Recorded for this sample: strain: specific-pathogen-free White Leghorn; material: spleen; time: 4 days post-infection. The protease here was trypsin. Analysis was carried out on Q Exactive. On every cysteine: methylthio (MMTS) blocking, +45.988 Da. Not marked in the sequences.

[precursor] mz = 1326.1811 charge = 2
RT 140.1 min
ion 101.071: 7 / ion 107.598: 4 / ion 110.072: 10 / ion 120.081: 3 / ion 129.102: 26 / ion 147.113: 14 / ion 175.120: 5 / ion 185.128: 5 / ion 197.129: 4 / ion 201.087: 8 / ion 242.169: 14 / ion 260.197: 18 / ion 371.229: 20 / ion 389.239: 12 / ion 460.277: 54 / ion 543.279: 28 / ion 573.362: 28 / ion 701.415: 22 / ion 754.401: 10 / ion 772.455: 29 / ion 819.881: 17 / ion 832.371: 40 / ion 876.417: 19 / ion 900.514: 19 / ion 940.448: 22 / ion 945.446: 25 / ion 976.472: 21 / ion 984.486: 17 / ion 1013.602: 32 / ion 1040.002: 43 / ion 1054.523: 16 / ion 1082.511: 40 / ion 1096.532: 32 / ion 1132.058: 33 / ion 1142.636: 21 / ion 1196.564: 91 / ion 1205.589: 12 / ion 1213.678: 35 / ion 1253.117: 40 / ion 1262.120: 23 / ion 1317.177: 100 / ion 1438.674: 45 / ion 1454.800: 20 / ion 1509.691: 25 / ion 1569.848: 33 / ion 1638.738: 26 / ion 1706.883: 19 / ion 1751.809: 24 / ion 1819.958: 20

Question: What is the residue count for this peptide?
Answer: A total of 24 residues.

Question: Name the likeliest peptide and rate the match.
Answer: KLEGDSSDLHDQIAELQAQIAELK, 0.99

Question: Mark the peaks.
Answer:
147.113 y1 +K
260.197 y2 +L
389.239 y3 +E
460.277 y4 +A
573.362 y5 +I
701.415 y6 +Q
772.455 y7 +A
900.514 y8 +Q
1013.602 y9 +L
1142.636 y10 +E
1213.678 y11 +A
1454.800 y13 +QI
1569.848 y14 +D
1706.883 y15 +H
1819.958 y16 +L
1205.589 y22^2
1262.120 y23^2 +L
371.229 b3 +KLE
543.279 b5 +GD
832.371 b8 +SSD
945.446 b9 +L
1082.511 b10 +H
1438.674 b13 +DQI
1509.691 b14 +A
1638.738 b15 +E
819.881 b15^2
876.417 b16^2 +L
940.448 b17^2 +Q
1040.002 b19^2 +AQ
1096.532 b20^2 +I
1132.058 b21^2 +A
1196.564 b22^2 +E
1253.117 b23^2 +L
129.102 y1-H2O
1317.177 precursor-H2O^2
185.128 int. IA
201.087 int. AE
101.071 imm Q
110.072 imm H